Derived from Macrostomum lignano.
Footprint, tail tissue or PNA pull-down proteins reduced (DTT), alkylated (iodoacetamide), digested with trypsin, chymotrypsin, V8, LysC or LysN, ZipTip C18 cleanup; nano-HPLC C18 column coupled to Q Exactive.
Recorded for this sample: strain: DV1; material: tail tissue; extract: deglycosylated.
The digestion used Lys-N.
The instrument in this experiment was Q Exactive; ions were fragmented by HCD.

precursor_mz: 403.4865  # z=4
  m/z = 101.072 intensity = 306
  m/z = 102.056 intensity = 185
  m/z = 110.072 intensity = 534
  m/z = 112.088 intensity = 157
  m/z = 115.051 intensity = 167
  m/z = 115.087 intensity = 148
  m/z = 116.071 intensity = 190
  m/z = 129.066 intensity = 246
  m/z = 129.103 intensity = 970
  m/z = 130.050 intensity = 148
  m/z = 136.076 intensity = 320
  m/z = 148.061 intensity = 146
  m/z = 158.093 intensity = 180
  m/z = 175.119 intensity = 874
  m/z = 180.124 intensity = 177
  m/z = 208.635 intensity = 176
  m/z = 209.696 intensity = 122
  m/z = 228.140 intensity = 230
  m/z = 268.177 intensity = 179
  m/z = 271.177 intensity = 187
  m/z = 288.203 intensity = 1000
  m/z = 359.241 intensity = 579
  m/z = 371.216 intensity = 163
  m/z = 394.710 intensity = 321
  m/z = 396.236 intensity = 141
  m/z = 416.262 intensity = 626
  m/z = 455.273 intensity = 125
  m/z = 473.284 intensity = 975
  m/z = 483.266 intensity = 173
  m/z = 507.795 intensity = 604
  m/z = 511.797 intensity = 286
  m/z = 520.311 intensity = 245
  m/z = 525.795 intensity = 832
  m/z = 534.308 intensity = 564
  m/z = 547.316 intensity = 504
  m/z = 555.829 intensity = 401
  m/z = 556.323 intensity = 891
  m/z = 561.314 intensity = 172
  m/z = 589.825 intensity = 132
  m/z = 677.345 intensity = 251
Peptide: KRAGSPSRLGGAGGALR
Match confidence: almost certain
Formula: C66H119N27O20 | Theoretical neutral mass: 1609.9125 Da | Mass error: +2.7 ppm | Peptide ends: one end was not made by the enzyme
Ions assigned:
ion	m/z
y1	175.119
y2	288.203
y3	359.241
y3 2+	180.124
y4	416.262
y4 2+	208.635
y5	473.284
y11 2+	507.795
y12 2+	556.323
y12 3+	371.216
b11 2+	534.308
y1-NH3	158.093
y2-NH3	271.177
y12-H2O 2+	547.316
b2-NH3	268.177
b4-NH3	396.236
b5-NH3	483.266
b11-NH3 2+	525.795
b12-NH3 2+	561.314
b13-NH3 2+	589.825
internal AG-CO	101.072
internal GG	115.051
internal AG	129.066
immonium R-NH3	112.088